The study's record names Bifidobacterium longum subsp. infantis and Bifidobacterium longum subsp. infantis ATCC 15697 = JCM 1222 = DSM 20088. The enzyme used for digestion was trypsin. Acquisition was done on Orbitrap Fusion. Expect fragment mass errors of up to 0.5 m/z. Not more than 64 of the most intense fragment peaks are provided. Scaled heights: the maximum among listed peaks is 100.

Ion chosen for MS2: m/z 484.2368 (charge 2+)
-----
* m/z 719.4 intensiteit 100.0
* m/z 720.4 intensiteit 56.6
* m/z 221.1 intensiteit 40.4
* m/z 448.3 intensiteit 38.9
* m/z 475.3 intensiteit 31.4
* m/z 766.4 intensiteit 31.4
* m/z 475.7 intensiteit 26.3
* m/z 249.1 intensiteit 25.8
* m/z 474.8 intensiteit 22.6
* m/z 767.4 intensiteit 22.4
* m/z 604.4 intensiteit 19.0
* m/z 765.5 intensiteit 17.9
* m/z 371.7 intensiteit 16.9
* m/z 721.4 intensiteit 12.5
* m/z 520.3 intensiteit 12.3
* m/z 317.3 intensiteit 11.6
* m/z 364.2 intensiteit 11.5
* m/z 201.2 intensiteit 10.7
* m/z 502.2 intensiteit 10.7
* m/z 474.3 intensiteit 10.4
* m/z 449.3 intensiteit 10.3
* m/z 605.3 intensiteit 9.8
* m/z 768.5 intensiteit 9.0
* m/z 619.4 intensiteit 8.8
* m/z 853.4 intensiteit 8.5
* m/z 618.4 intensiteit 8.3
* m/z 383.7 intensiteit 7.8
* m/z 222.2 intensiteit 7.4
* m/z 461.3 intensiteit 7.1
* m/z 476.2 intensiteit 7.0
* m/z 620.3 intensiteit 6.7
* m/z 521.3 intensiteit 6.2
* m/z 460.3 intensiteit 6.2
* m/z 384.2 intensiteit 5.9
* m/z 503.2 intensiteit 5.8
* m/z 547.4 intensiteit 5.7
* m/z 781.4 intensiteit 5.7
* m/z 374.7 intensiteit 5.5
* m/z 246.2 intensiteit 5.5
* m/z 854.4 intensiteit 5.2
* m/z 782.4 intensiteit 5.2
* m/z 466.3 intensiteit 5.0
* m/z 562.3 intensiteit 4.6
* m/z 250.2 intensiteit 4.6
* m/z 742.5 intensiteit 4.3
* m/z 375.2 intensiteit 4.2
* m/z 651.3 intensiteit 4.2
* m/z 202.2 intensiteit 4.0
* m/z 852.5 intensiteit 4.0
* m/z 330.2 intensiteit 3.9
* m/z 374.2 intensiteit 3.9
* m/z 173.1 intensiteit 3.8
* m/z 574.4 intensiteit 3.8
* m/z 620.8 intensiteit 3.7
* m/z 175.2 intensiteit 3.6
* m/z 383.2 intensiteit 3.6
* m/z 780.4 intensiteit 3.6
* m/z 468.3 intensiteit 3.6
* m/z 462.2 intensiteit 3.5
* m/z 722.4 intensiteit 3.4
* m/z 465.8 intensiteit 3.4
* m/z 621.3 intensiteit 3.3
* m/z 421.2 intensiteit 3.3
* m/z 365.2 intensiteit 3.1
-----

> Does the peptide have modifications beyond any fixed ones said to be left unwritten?
No, nothing to report.

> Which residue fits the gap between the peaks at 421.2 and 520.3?
Difference 99.1, in line with valine (V) (residue mass 99.1).

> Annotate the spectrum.
175.2  y1 +R
246.2  y2 +A
317.3  y3 +A
448.3  y4 +M
547.4  y5 +V
604.4  y6 +G
719.4  y7 +D
249.1  b2 +TF
364.2  b3 +D
421.2  b4 +G
520.3  b5 +V
651.3  b6 +M
722.4  b7 +A
502.2  b5-H2O
221.1  a2
475.3  prec-H2O^2+
365.2  b3 iso1
449.3  y4 iso1
605.3  y6 iso1
720.4  y7 iso1

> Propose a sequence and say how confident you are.
  TFDGVMAAR - 0.99

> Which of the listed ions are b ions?
b2, b3, b4, b5, b6 and b7.

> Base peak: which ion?
The peak at m/z 719.4 is y7: the last 7 residues (DGVMAAR), charge 1+.